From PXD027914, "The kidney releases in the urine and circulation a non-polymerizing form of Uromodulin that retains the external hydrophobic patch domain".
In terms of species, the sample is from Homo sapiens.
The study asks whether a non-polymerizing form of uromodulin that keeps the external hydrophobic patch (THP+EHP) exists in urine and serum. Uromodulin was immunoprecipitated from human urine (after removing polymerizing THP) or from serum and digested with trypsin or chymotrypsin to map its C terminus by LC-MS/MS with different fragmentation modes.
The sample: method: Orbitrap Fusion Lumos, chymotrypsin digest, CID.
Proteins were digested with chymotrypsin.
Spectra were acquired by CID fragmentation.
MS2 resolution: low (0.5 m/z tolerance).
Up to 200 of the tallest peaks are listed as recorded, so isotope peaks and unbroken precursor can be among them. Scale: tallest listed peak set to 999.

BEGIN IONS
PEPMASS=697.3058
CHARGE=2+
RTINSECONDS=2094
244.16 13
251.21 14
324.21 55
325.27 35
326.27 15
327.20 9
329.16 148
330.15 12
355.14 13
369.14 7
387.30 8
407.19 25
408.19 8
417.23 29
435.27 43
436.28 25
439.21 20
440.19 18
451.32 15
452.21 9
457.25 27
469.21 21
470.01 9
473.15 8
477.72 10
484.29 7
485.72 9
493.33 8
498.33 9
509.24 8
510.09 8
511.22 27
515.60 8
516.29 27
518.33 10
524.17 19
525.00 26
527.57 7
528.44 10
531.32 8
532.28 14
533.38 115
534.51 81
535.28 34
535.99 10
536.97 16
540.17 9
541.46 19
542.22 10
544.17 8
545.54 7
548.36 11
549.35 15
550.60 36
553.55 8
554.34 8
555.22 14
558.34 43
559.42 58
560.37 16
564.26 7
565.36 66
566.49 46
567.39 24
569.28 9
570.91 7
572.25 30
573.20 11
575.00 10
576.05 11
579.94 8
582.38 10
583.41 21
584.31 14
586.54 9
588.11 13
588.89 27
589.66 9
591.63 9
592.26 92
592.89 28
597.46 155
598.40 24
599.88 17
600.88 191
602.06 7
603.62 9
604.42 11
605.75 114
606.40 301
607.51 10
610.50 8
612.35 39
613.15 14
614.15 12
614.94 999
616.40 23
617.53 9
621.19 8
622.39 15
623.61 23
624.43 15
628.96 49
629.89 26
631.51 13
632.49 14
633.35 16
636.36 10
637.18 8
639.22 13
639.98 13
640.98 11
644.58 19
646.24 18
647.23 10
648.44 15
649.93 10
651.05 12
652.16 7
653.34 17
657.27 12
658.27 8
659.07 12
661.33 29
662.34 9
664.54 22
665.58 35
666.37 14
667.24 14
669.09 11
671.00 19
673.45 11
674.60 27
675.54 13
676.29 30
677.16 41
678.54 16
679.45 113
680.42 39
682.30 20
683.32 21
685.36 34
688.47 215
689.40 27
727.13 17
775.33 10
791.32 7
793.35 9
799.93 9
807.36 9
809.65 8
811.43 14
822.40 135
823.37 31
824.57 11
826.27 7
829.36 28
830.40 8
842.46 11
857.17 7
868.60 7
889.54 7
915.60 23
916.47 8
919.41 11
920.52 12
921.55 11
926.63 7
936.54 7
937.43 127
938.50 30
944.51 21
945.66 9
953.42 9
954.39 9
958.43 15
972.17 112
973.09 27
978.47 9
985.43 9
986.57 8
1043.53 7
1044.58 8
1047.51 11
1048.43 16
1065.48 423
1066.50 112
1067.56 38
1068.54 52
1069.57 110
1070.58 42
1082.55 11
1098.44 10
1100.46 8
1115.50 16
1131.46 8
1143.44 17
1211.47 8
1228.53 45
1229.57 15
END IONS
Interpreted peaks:
| m/z | ion |
|---|---|
| 329.16 | y2+ |
| 457.25 | y3+ |
| 572.25 | y4+ |
| 829.36 | y6+ |
| 436.28 | b4+ |
| 565.36 | b5+ |
| 822.40 | b7+ |
| 937.43 | b8+ |
| 1065.48 | b9+ |
| 533.38 | b9++ |
| 1228.53 | b10+ |
| 614.94 | b10++ |
| 682.30 | y5-H2O+ |
| 683.32 | y5-NH3+ |
| 1068.54 | y8-H2O+ |
| 676.29 | b6-H2O+ |
| 605.75 | b10-H2O++ |
| 688.47 | precursor-H2O++ |
| 573.20 | y4+ isotope |
| 823.37 | b7+ isotope |
| 830.40 | y6+ isotope |
| 938.50 | b8+ isotope |
| 1066.50 | b9+ isotope |
| 1229.57 | b10+ isotope |
Sequence: LHGQEEQDQYF, 99%
Modified residues: none
Calculated mass: 1392.5946 Da
Error: +1.7 ppm
Explained intensity: 43%
Protein match: Beta-1,4-glucuronyltransferase 1 (B4GAT1, O43505)
Protein positions: 36-46
Species: Homo sapiens
Measured neutral mass: 1392.597 Da
Peptide ends: one end was not made by the enzyme
Residues whose order the peaks leave open: L1-Q4, E6-Q7